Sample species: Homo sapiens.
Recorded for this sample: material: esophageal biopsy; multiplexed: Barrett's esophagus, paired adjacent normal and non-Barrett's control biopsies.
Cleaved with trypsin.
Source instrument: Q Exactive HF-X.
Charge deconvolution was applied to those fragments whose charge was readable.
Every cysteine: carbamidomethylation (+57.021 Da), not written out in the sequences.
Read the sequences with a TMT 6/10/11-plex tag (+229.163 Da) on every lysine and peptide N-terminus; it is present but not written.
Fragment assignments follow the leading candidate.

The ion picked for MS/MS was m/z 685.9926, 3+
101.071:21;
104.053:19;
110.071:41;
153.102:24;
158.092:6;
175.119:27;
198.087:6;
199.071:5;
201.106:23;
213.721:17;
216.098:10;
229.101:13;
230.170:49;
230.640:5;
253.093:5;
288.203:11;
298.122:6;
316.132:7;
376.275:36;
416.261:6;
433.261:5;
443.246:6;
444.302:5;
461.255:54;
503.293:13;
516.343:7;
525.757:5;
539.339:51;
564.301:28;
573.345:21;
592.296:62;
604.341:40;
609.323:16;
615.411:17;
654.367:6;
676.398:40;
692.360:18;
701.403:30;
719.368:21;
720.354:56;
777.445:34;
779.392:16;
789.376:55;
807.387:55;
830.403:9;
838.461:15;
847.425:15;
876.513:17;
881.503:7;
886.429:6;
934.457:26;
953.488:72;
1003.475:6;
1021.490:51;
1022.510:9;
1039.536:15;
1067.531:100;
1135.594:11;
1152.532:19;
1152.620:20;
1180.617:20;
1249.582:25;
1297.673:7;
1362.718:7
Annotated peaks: 175.119 y_1 +R, 288.203 y_2 +L, 416.261 y_3 +Q, 503.293 y_4 +S, 604.341 y_5 +T, 719.368 y_6 +D, 847.425 y_7 +Q, 934.457 y_8 +S, 1021.490 y_9 +S, 1152.532 y_10 +M, 1249.582 y_11 +P, 461.255 b_3 +SGS, 592.296 b_4 +M, 720.354 b_5 +Q, 807.387 b_6 +S, 158.092 y_1-NH3, 830.403 y_7-NH3, 1003.475 y_9-H2O, 443.246 b_3-H2O, 789.376 b_6-H2O, 886.429 b_7-H2O, 433.261 a_3, 564.301 a_4, 692.360 a_5, 779.392 a_6, 198.087 QS-H2O internal, 201.106 PM-CO internal, 216.098 QS internal, 229.101 PM internal, 298.122 SPM-H2O internal, 316.132 SPM internal, 101.071 Imm-Q, 104.053 Imm-M, 230.170 cleaved tag
Best hit: SGSMQSPMSSQDTSQLR
Confidence: very strong
Also possible: n/a
Elemental formula: C78[13C]4H139N24[15N]O32S2; Precursor mass error: -0.2 ppm; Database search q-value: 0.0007; Source protein: von Willebrand factor A domain-containing protein 5A (VWA5A, O00534); Position in protein: 289-305; Species: Homo sapiens; Neutral mass: 2054.956 Da; Residues whose order the peaks leave open: S1-S3